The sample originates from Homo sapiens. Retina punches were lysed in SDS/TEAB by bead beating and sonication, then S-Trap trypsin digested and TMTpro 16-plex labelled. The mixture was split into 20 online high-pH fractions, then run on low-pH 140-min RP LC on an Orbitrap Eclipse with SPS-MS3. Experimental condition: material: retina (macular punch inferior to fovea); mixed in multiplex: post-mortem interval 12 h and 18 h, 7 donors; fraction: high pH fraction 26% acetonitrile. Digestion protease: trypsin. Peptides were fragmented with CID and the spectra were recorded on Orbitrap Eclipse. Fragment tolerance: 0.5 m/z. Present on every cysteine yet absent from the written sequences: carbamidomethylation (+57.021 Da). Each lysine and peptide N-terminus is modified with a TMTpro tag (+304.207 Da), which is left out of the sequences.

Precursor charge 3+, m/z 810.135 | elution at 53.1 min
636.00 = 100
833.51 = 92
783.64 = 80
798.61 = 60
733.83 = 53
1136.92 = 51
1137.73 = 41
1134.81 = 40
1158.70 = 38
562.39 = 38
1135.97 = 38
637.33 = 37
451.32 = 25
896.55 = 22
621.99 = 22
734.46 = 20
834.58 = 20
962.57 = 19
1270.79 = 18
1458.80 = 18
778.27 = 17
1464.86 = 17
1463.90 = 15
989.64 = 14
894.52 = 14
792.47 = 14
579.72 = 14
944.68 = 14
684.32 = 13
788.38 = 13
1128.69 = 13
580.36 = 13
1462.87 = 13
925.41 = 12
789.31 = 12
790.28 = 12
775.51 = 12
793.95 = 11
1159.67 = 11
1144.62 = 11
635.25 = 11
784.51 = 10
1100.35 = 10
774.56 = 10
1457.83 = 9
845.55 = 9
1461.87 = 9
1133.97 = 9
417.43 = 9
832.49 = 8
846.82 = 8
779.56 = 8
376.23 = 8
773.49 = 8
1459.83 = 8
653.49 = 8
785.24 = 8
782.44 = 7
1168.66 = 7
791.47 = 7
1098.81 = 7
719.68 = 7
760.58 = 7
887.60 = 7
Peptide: KEQEFPVEPVGEK
Confidence: confident
Molecular formula: C92[13C]21H181N19[15N]6O32 | Bond coverage: 8 of 12 | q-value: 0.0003 | Protein match: Rho-associated protein kinase 2 (ROCK2, O75116) | Observed mass: 2427.383 Da | Residues the ladder does not order: K1-E4, P9-V10
Peak assignments: 417.43 y5++ | 451.32 y1+ | 562.39 b4++ or y2-H2O+ | 579.72 y8++ | 580.36 y2+ | 636.00 b5++ | 637.33 y3+ | 653.49 y9++ | 684.32 b6++ | 733.83 b7++ | 798.61 b8++ | 833.51 y5+ | 834.58 y5+ 13C | 846.82 y12++ or b9++ | 887.60 b10-H2O++ | 896.55 b10++ | 925.41 b11++ | 962.57 y6+ | 989.64 b12++ | 1158.70 y8+ | 1159.67 y8+ 13C | 1270.79 b5+